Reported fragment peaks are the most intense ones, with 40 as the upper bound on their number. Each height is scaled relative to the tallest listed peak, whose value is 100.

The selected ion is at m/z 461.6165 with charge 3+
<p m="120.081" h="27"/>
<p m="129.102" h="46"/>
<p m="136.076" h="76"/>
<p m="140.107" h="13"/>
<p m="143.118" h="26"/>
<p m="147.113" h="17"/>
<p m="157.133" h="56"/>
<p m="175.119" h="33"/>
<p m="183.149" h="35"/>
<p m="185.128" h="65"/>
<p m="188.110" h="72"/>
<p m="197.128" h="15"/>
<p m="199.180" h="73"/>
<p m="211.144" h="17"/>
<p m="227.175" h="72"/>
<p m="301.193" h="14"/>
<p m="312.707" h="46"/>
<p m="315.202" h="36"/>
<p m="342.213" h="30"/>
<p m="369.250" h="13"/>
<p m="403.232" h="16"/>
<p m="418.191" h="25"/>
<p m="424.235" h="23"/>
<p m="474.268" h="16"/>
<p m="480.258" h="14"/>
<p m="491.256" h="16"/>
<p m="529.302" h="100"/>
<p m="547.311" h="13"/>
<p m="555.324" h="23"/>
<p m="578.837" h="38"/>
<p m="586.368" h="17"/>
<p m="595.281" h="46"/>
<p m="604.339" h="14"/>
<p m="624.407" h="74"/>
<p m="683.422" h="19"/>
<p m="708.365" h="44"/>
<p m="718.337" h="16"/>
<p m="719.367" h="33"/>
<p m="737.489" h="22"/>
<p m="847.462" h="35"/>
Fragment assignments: 175.119 -> y1, 199.180 -> a2, 227.175 -> b2, 424.235 -> y8++, 491.256 -> y5, 529.302 -> y10++, 578.837 -> y11++, 604.339 -> y6, 719.367 -> y7, 847.462 -> y8
Likeliest peptide: ILVPIKDLSASAR
Probability: 0.99
Modifications: none
Chemical formula: C62H111N17O18
Monoisotopic mass: 1381.8293 Da
Intensity explained: 32%

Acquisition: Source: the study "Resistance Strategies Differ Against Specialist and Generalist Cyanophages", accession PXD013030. Experimental condition: organism: Synechococcus; treatment: uninfected. Enzyme used for proteolysis: trypsin. Fragment spectra were generated by HCD and measured on Q Exactive.